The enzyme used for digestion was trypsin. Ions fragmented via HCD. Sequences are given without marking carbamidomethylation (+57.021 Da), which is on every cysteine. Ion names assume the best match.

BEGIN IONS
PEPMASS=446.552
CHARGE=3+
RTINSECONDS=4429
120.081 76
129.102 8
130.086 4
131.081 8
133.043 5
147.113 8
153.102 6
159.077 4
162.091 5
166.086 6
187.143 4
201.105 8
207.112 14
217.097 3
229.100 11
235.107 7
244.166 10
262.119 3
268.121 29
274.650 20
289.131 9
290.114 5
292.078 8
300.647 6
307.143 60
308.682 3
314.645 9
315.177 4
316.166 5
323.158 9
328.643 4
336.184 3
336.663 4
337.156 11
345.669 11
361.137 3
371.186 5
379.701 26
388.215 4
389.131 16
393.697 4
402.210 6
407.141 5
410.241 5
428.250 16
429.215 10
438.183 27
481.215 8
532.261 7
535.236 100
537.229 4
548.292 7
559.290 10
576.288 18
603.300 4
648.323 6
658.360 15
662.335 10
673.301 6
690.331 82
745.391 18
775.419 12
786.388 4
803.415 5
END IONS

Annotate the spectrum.
147.113 y1 +K; 307.143 y2 +C; 438.183 y3 +M; 535.236 y4 +P; 268.121 y4^2; 648.323 y5 +L; 159.077 b2 +SA; 315.177 b3 +R; 429.215 b4 +N; 576.288 b5 +F; 690.331 b6 +N; 345.669 b6^2; 803.415 b7 +L; 402.210 b7^2; 129.102 y1-H2O; 130.086 y1-NH3; 289.131 y2-H2O; 290.114 y2-NH3; 673.301 b6-NH3; 336.663 b6-H2O^2; 337.156 b6-NH3^2; 786.388 b7-NH3; 393.697 b7-NH3^2; 131.081 a2; 548.292 a5; 662.335 a6; 775.419 a7; 201.105 int PM-CO; 229.100 int PM; 262.119 int NF; 292.078 int MC; 389.131 int PMC; 532.261 int RNFN; 120.081 Imm-F; 133.043 Imm-C(cam)

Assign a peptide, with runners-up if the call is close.
SARNFNLPMCK
Confidence in the match: firm, 99%
Other candidates: none close

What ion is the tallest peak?
That peak, m/z 535.236, is y4: the last 4 residues (PMCK), charge 1+.

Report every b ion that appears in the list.
b2, b3, b4, b5, b6 and b7.